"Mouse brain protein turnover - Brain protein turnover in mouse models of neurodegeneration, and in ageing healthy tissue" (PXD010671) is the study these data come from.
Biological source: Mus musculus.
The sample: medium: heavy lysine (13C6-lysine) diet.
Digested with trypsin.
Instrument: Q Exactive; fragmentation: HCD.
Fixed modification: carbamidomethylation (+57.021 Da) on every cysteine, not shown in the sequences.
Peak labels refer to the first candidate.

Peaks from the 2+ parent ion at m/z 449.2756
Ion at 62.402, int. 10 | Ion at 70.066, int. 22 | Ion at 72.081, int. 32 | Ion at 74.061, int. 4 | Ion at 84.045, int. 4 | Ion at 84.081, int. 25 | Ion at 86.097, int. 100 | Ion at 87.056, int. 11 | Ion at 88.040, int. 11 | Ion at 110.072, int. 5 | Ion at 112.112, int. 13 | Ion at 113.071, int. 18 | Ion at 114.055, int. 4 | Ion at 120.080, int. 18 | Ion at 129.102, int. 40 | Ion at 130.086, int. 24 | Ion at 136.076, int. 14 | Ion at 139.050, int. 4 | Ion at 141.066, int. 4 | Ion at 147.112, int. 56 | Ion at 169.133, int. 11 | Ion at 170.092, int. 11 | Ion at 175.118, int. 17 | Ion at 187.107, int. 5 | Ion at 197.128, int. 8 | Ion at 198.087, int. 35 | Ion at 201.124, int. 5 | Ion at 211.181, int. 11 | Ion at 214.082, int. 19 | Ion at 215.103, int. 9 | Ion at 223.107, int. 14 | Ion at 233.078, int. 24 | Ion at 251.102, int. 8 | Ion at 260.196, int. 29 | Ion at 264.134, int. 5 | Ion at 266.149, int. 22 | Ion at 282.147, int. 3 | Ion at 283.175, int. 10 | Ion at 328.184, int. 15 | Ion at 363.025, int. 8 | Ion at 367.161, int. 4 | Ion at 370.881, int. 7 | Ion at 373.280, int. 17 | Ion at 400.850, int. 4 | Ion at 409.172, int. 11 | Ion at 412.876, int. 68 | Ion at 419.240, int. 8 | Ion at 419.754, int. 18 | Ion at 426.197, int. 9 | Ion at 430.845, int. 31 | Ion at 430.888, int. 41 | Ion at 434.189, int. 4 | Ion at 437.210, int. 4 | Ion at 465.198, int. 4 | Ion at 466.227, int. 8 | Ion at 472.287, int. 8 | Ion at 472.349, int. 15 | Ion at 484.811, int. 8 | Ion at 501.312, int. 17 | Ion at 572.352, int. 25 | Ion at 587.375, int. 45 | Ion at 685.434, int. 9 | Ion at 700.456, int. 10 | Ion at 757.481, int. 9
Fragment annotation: y1 +K 147.11, y2 +L 260.20, y3 +L 373.28, y4 +V 472.35, y5 +D 587.38, y6 +L 700.46, y7 +G 757.48, b1 +(+26.02)-N 141.07, b2 +G 198.09, b4 +LD 426.20, y1-18 129.10, y1-17 130.09, b4-17 409.17, a1 113.07, a2 170.09, a3 283.18, int DV-28 187.11, int DV 215.10, int LDV 328.18, V immonium 72.08, K-17 immonium 84.08, L/I immonium 86.10, N immonium 87.06, D immonium 88.04
Leading candidate: (+26.02)-NGLDVLLK
ID confidence: strong, 85%
Error: +3.9 ppm
Share of listed intensity explained: 51%
Bond coverage: 7 of 7
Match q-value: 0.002
Protein match: Mitochondrial 2-oxoglutarate/malate carrier protein (Slc25a11, Q9CR62)
Species: Mus musculus
Precursor neutral mass: 896.537 Da
Residues the ladder does not order: none